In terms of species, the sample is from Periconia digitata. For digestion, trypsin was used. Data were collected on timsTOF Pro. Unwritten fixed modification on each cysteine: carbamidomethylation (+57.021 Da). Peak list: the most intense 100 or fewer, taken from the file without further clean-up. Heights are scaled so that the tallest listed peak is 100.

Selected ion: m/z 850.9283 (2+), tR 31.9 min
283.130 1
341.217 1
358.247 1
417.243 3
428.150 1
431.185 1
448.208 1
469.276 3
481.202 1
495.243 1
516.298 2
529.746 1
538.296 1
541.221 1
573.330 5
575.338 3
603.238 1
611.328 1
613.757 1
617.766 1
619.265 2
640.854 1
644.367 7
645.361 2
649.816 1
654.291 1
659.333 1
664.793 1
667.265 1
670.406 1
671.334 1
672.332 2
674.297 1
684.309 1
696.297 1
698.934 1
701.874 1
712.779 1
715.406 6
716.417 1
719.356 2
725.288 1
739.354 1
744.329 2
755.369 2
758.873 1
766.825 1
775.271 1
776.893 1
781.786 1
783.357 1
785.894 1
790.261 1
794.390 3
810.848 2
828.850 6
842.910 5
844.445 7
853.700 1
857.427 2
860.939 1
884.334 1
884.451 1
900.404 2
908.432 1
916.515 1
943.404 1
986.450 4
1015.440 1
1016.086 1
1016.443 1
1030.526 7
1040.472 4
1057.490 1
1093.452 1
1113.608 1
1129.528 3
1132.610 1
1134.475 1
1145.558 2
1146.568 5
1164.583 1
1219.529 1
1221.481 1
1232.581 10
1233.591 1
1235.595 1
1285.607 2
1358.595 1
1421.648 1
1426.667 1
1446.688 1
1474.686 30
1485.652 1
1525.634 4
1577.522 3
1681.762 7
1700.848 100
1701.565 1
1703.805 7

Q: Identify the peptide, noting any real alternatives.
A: ILNQSDWEAAGVLER, 99%

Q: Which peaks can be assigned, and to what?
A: 341.22 -> b3+, 417.24 -> y3+, 469.28 -> b4+, 538.30 -> b5-H2O+, 573.33 -> y5+, 644.37 -> y6+, 671.33 -> b6+, 715.41 -> y7+, 794.39 -> y14++, 844.45 -> y8+, 986.45 -> b8+, 1030.53 -> y9+, 1040.47 -> b9-NH3+, 1057.49 -> b9+, 1145.56 -> y10+, 1232.58 -> y11+, 1233.59 -> y11+ 13C, 1474.69 -> y13+, 1700.85 -> precursor+